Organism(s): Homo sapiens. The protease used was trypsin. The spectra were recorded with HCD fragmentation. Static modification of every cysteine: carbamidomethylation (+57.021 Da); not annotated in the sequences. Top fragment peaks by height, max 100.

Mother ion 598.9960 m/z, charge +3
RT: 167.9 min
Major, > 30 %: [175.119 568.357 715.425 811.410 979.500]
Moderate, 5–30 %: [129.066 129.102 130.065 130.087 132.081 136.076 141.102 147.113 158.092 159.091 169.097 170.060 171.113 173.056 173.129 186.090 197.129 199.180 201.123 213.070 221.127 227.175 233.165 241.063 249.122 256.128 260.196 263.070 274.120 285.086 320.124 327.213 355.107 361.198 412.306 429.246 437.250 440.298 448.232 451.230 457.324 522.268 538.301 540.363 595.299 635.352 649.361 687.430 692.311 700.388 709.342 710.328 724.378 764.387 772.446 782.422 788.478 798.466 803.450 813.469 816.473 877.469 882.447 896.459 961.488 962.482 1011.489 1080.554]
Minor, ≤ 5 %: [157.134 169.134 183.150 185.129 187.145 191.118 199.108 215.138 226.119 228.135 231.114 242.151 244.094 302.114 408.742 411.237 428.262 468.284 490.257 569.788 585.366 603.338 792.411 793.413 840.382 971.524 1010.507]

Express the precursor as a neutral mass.
That works out to 1793.966 Da: (m/z − 1.00728) × 3.

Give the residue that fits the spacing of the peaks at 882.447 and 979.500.
gap=97.053; residue=proline (P); residue mass=97.053

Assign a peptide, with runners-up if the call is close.
1) RAVLQFTPASWTYVR (99%)

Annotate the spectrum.
175.119  y1
437.250  y3
538.301  y4
724.378  y5
811.410  y6
882.447  y7
979.500  y8
490.257  y8^2
1080.554  y9
327.213  b3
440.298  b4
568.357  b5
715.425  b6
816.473  b7
408.742  b7^2
158.092  y1-NH3
961.488  y8-H2O
962.482  y8-NH3
798.466  b7-H2O
412.306  a4
540.363  a5
687.430  a6
788.478  a7
256.128  PAS internal
136.076  Imm-Y
159.091  Imm-W

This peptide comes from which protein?
Phosphatidylserine synthase 1 (PTDSS1, P48651), residues 262 to 276.

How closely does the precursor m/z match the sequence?
The theoretical value, m/z 598.9932, yields a relative error of +4.7 ppm.